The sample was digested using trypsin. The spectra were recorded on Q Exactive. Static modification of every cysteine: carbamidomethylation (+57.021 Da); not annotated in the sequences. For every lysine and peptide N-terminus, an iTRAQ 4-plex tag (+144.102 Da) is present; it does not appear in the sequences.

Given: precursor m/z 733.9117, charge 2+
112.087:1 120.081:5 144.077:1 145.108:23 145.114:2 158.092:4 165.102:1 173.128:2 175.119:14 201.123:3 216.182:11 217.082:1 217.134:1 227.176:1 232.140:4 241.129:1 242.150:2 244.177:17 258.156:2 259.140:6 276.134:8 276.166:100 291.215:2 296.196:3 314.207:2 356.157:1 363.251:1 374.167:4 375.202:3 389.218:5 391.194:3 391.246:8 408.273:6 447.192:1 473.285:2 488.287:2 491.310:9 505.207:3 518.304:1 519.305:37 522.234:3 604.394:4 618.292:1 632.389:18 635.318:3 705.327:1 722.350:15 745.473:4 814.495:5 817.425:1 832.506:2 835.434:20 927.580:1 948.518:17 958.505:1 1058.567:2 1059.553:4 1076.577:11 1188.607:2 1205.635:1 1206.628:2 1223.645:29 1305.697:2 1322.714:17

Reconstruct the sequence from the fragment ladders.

With m/z 733.9117 and charge 2+, the precursor has a neutral mass of 1465.809 Da.

y series, C-terminal residue first, counted from water plus a proton (19.018):
y1 175.119: +156.101 = R
y2 276.166: +101.047 = T
y3 391.194: +115.028 = D
y4 522.234: +131.040 = M
y5 635.318: +113.084 = L/I
y6 722.350: +87.032 = S
y7 835.434: +113.084 = L/I
y8 948.518: +113.084 = L/I
y9 1076.577: +128.059 = Q
y10 1223.645: +147.068 = F
The last y ion falls 243.17 short of MH+, which corresponds to V with the terminal +144.10

Reading from the N-terminal end, the b series starts at a proton (1.007):
b1 244.177: +243.170 = V with the terminal +144.10
b2 391.246: +147.069 = F
b3 519.305: +128.059 = Q
b4 632.389: +113.084 = L/I
b5 745.473: +113.084 = L/I
b6 832.506: +87.033 = S

The spectrum matches VFQLISLMDTR, whose calculated mass is 1465.808 Da. These steps cannot tell L from I.

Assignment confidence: confident, 99%
Fragment annotation: 112.09 is immonium R-NH3, 120.08 is immonium F, 145.11 is cleaved tag, 158.09 is y1-NH3, 173.13 is internal IS-CO, 175.12 is y1, 201.12 is internal IS, 216.18 is a1, 217.08 is internal DT, 227.18 is internal LI, 242.15 is internal QL, 244.18 is b1, 258.16 is y2-H2O, 259.14 is y2-NH3, 276.13 is internal FQ, 276.17 is y2, 296.20 is internal LIS-H2O, 314.21 is internal LIS, 363.25 is a2, 374.17 is y3-NH3, 389.22 is internal FQL, 391.19 is y3, 391.25 is b2, 447.19 is internal SLMD, 491.31 is a3, 505.21 is y4-NH3, 519.31 is b3, 522.23 is y4, 604.39 is a4, 618.29 is y5-NH3, 632.39 is b4, 635.32 is y5, 705.33 is y6-NH3, 722.35 is y6, 745.47 is b5, 814.50 is b6-H2O, 817.43 is y7-H2O, 832.51 is b6, 835.43 is y7, 927.58 is b7-H2O, 948.52 is y8, 1058.57 is y9-H2O, 1059.55 is y9-NH3, 1076.58 is y9, 1205.64 is y10-H2O, 1206.63 is y10-NH3, 1223.65 is y10